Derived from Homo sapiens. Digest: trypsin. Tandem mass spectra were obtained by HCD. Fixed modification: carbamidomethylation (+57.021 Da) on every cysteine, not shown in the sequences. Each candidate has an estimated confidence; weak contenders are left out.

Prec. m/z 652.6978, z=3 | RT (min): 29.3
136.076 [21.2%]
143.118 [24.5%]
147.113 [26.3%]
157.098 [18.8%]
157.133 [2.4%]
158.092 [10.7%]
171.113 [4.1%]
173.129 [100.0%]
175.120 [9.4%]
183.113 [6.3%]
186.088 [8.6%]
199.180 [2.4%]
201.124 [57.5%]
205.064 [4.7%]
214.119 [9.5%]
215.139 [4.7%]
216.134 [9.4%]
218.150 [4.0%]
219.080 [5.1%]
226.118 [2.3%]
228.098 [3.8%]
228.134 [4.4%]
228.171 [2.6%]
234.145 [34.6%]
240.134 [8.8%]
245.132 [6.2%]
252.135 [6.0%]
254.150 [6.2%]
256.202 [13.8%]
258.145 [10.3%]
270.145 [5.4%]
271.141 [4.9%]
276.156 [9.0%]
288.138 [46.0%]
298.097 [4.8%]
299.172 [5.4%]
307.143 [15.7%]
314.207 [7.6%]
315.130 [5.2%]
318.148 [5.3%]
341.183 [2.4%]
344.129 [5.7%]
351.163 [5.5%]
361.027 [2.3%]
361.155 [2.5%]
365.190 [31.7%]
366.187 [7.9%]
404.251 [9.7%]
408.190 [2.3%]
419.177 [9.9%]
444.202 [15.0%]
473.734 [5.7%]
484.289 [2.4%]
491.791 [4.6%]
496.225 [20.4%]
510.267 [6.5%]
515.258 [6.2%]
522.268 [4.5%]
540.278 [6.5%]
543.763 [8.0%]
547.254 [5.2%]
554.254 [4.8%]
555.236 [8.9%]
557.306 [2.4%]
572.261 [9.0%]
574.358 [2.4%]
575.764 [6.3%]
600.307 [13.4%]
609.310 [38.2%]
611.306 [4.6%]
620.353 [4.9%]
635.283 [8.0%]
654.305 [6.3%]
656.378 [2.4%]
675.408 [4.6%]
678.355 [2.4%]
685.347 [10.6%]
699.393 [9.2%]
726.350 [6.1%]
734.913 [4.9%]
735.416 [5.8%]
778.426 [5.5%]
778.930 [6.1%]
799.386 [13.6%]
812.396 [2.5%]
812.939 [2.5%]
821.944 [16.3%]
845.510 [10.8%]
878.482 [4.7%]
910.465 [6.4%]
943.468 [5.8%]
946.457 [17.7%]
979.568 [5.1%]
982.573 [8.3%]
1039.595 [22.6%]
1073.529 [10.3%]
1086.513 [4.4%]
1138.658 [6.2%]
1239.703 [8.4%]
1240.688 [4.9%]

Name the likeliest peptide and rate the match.
SLLSSASATVGHGLTAVKEK, probability 99%

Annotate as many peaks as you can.
y1 147.113, a2 173.129, b2-H2O 183.113, b2 201.124, y2-H2O 258.145, y2 276.156, b3 314.207, y3 404.251, y9^2 491.791, y5 574.358, y12^2 620.353, y6 675.408, y14^2 699.393, y15^2 734.913, y15^2 isotope 735.416, y16^2 778.426, y16^2 isotope 778.930, y17-H2O^2 812.939, y17^2 821.944, y8 845.510, y18^2 878.482, y9 982.573, y10 1039.595, y11 1138.658, y12 1239.703

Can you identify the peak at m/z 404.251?
m/z: 404.251 | Ion: y3 | Description: the last 3 residues (KEK), charge 1+

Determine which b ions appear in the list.
b2 and b3.